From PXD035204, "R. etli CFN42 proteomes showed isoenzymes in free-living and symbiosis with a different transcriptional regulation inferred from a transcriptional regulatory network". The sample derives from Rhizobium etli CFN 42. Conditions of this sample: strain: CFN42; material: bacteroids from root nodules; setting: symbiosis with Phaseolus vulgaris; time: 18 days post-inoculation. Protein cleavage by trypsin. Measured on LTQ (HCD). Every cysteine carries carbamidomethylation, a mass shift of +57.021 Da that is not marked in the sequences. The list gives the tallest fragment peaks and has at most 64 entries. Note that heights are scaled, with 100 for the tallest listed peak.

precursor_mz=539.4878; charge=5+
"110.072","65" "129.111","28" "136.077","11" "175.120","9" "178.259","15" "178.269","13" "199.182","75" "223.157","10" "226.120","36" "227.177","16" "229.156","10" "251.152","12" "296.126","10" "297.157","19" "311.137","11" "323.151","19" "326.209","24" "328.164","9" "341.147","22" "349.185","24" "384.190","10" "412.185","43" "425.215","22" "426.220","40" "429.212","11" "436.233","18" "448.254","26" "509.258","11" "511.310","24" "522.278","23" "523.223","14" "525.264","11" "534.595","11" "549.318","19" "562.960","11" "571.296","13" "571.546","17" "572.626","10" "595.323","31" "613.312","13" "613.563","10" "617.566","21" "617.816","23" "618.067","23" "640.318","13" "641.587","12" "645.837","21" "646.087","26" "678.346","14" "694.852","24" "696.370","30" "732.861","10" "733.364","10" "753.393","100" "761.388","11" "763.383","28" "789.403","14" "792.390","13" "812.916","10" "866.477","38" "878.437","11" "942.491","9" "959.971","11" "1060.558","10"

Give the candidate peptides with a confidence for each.
1. LLGQHIIYMVHNDVGHLGTFVSSR (99%)

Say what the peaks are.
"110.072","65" [imm. H] "129.111","28" [?] "136.077","11" [imm. Y] "175.120","9" [y1] "178.259","15" [?] "178.269","13" [?] "199.182","75" [a2] "223.157","10" [internal HI-28] "226.120","36" [?] "227.177","16" [b2] "229.156","10" [?] "251.152","12" [internal HI] "296.126","10" [?] "297.157","19" [?] "311.137","11" [?] "323.151","19" [?] "326.209","24" [?] "328.164","9" [?] "341.147","22" [?] "349.185","24" [y3] "384.190","10" [?] "412.185","43" [?] "425.215","22" [?] "426.220","40" [?] "429.212","11" [?] "436.233","18" [internal LGQH] "448.254","26" [y4] "509.258","11" [y14^3+] "511.310","24" [?] "522.278","23" [?] "523.223","14" [?] "525.264","11" [?] "534.595","11" [?] "549.318","19" [b5] "562.960","11" [?] "571.296","13" [?] "571.546","17" [?] "572.626","10" [?] "595.323","31" [y5] "613.312","13" [?] "613.563","10" [?] "617.566","21" [?] "617.816","23" [?] "618.067","23" [?] "640.318","13" [y17^3+] "641.587","12" [?] "645.837","21" [?] "646.087","26" [?] "678.346","14" [?] "694.852","24" [y13^2+] "696.370","30" [y6] "732.861","10" [?] "733.364","10" [?] "753.393","100" [y7] "761.388","11" [y20^3+] "763.383","28" [y14^2+] "789.403","14" [?] "792.390","13" [?] "812.916","10" [y15^2+] "866.477","38" [y8] "878.437","11" [y16^2+] "942.491","9" [?] "959.971","11" [y17^2+] "1060.558","10" [y10]

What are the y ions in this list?
y1, y3, y4, y5, y6, y7, y8, y10, y13, y14, y15, y16, y17 and y20.

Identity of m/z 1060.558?
You are looking at y10 at m/z 1060.558, which corresponds to the last 10 residues (GHLGTFVSSR), charge 1+.

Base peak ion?
The peak at m/z 753.393 is assigned to y7, which represents the last 7 residues (GTFVSSR), charge 1+.

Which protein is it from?
Hypothetical conserved protein (RHE_PD00079, Q8KL08), residues 431 to 454.